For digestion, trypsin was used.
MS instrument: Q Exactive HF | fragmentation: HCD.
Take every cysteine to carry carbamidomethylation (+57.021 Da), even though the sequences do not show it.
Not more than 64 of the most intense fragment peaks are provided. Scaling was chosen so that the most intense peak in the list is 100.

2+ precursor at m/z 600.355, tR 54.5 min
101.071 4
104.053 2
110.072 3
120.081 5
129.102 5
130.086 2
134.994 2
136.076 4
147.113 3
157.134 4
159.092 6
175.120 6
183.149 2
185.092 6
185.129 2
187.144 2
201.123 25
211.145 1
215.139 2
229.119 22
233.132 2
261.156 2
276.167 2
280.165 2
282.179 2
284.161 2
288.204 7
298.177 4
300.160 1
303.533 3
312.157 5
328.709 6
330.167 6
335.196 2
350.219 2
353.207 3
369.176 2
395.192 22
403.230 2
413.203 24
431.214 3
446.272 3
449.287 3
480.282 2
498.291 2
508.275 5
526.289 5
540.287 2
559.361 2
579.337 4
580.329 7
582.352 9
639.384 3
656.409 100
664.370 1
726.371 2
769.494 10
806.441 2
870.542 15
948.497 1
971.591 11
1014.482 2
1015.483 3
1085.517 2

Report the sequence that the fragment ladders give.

The precursor at m/z 600.355 with charge 2+ has a neutral mass of 1198.695 Da.

Series: y; read from: C-terminus; start: water plus a proton (19.018):
y1 175.120: +156.102 = R
y2 276.167: +101.047 = T
y4 446.272: +170.105 = maybe A + V, or G + L/I; order not shown
y5 559.361: +113.089 = L/I
y6 656.409: +97.048 = P
y7 769.494: +113.085 = L/I
y8 870.542: +101.048 = T
y9 971.591: +101.049 = T
Mass difference, last y ion to MH+: 228.11 = maybe D + L/I, or E + V, or M + P; order not shown

Series: b; read from: N-terminus; start: a proton (1.007):
b2 229.119: +228.112 = maybe D + L/I, or E + V, or M + P; order not shown
b3 330.167: +101.048 = T
b4 431.214: +101.047 = T

Combined: [228.112 Da]TTLPL[170.105 Da]TR. These steps give only the mass of each gap. Leu and Ile weigh the same, so both are written L.

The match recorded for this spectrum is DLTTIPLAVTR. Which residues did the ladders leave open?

228.112 = DL (calculated 228.111)
170.105 = AV (calculated 170.106)
Whole peptide: calculated 1198.692 Da, measured 1198.695.

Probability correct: 0.99
Fragment annotation:
  656.409 y6
  201.123 a2
  413.203 b4-H2O
  229.119 b2
  870.542 y8
  971.591 y9
  769.494 y7
  328.709 y6++
  175.120 y1
  330.167 b3
  526.289 b5-H2O
  312.157 b3-H2O
  157.134 int LA-CO
  431.214 b4
  446.272 y4
  639.384 y6-NH3
  185.129 int LA
  183.149 int IP-CO
  187.144 int LT-CO
  215.139 int LT
  559.361 y5
  276.167 y2
  282.179 int PLA
  211.145 int IP